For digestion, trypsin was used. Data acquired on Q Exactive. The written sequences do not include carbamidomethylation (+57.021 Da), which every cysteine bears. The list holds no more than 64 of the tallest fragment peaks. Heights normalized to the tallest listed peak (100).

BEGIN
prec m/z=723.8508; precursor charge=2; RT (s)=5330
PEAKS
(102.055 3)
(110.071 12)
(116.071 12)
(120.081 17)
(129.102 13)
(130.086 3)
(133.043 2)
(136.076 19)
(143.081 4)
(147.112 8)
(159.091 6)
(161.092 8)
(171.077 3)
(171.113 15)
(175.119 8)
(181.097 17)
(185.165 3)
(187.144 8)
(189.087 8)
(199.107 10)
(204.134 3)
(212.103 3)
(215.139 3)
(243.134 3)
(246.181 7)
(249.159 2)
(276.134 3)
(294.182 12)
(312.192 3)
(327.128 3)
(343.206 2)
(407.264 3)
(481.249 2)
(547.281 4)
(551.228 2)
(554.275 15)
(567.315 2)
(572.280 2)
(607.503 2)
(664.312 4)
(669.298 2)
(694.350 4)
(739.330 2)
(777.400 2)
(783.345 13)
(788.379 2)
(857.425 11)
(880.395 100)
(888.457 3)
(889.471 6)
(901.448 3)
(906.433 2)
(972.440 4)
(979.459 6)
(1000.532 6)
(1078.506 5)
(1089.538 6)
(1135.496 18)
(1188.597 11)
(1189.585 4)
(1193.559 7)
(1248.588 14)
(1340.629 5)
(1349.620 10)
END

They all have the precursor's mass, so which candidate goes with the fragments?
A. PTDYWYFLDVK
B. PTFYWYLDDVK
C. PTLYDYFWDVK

Best fit: C
The counts of b and y ions that match are 5 for A, 5 for B and 11 for C.

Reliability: 0.99
Peak assignments: 120.081 -> immonium F | 129.102 -> y1-18 | 130.086 -> y1-17 | 136.076 -> immonium Y | 147.112 -> y1 | 159.091 -> immonium W | 171.113 -> a2 | 181.097 -> b2-18 | 199.107 -> b2 | 246.181 -> y2 | 294.182 -> b3-18 | 312.192 -> b3 | 547.281 -> y4 | 572.280 -> b5-18 | 694.350 -> y5 | 857.425 -> y6 | 972.440 -> y7 | 1135.496 -> y8 | 1248.588 -> y9 | 1349.620 -> y10